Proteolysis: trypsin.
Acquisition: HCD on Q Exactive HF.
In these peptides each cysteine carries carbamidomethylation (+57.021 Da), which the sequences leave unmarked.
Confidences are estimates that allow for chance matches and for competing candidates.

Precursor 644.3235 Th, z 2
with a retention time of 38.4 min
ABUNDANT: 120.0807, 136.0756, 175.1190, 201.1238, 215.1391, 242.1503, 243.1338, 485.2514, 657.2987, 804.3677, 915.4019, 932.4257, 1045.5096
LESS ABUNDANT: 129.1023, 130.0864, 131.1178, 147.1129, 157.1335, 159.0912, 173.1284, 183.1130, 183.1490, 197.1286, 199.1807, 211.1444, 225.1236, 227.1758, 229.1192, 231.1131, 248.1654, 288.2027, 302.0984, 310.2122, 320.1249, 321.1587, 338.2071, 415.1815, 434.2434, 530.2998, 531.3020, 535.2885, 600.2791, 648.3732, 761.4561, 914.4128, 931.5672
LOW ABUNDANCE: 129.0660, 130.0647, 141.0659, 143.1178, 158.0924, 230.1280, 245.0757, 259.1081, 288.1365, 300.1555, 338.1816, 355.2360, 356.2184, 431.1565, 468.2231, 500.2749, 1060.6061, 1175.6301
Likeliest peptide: ELIQFGDFYR
Estimated confidence: 0.99
Formula: C61H86N14O17; Precursor mass error: +2.3 ppm; Explained intensity: 67%; Bonds covered: 8 of 9; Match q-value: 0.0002; Order taken from the database: E1-L2
Assigned peaks:
120.0807: imm. F
136.0756: imm. Y
158.0924: y1-NH3
175.1190: y1
199.1807: internal LI-CO
215.1391: a2
225.1236: b2-H2O
227.1758: internal LI
242.1503: internal IQ
243.1338: b2
320.1249: internal FGD
321.1587: y2-NH3
338.1816: y2
338.2071: b3-H2O
355.2360: internal LIQ
356.2184: b3
468.2231: y3-NH3
485.2514: y3
600.2791: y4
657.2987: y5
804.3677: y6
914.4128: y7-H2O
915.4019: y7-NH3
932.4257: y7
1045.5096: y8